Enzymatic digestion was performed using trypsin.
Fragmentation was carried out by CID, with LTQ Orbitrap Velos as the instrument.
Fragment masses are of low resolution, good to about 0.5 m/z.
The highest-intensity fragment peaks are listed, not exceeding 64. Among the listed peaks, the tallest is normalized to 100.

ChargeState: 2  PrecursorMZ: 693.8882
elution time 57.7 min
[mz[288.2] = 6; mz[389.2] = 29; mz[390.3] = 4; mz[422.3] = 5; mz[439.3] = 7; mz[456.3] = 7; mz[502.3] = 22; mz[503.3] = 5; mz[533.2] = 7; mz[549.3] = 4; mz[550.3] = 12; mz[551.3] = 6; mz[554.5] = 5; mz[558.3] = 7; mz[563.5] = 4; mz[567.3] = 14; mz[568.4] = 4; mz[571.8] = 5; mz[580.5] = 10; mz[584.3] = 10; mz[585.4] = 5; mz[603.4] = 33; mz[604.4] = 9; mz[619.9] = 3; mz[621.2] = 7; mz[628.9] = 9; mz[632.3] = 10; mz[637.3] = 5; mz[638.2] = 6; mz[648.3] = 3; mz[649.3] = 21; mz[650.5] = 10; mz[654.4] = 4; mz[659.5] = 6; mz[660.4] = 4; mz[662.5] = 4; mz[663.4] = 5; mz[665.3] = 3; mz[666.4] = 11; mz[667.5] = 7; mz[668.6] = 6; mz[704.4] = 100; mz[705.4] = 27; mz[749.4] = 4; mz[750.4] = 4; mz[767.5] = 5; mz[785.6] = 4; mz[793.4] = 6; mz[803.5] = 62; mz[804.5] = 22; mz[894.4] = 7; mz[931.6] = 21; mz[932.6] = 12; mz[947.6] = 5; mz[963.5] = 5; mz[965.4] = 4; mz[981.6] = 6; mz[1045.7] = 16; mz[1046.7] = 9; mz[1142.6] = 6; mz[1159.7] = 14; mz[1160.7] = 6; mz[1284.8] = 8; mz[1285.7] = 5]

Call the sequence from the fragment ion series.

The precursor's neutral mass is 1385.762 Da, given m/z 693.8882 and charge 2+.

y series read C-terminus first; origin at water plus a proton (19.018):
y2 288.2: +269.2 = a gap (could be L/I + R, in either order)
y3 389.2: +101.0 = T
y4 502.3: +113.1 = L/I
y5 603.4: +101.1 = T
y6 704.4: +101.0 = T
y7 803.5: +99.1 = V
y8 931.6: +128.1 = K/Q
y9 1045.7: +114.1 = N
y10 1159.7: +114.0 = N
From the final y ion to the full peptide (MH+): 227.1 = a gap (could be A + R, or K/Q + V, or L/I + N, in either order)

b-ion series, N-terminus onward, starting at 1.007 (a proton):
b(n) 456.3: +455.3 = a gap, not read here
b(n) 584.3: +128.0 = K/Q

Result: {227.1}NN(K/Q)VTTLT{269.2}, incomplete where a mass is shown. Any L could be I.

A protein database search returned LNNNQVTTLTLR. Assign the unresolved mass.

LN accounts for the 227.1 gap (calc. 227.127).
LR accounts for the 269.2 gap (calc. 269.185).
The whole peptide comes to 1385.763 Da, against 1385.762 measured.

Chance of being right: 99%
Peak identities:
* 704.4 = y6
* 803.5 = y7
* 603.4 = y5
* 389.2 = y3
* 705.4 = y6+i
* 804.5 = y7+i
* 502.3 = y4
* 931.6 = y8
* 1045.7 = y9
* 1159.7 = y10
* 567.3 = b5-17
* 932.6 = y8+i
* 666.4 = b6-17
* 584.3 = b5
* 580.5 = y10^2
* 1046.7 = y9+i
* 604.4 = y5+i
* 456.3 = b4
* 439.3 = b4-17
* 1160.7 = y10+i
* 288.2 = y2
* 981.6 = b9-17
* 1142.6 = y10-17
* 637.3 = y11^2
* 767.5 = b7-17
* 503.3 = y4+i
* 568.4 = b5-17+i
* 390.3 = y3+i
* 785.6 = y7-18
* 665.3 = b6-18